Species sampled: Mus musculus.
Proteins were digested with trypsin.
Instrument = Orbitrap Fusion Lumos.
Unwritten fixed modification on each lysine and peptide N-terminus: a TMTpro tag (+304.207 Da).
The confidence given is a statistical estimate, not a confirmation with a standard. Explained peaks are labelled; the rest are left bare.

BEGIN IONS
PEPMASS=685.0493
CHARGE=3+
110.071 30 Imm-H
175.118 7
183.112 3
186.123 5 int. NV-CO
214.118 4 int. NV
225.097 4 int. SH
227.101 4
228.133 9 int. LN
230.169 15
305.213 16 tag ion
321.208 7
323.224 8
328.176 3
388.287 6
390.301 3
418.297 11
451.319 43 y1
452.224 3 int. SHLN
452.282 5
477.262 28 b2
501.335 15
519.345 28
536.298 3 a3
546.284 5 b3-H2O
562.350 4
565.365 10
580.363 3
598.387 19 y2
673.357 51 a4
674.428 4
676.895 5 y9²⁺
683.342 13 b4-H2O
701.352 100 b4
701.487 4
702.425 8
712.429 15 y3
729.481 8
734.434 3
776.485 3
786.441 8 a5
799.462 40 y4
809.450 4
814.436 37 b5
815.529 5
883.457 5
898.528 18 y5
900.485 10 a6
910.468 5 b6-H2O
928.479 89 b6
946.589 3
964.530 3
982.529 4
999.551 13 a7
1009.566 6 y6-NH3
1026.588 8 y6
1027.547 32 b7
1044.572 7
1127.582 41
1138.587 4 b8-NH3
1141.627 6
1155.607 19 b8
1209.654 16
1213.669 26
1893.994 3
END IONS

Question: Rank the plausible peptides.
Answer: GDSHLNVQVSNFK (confident)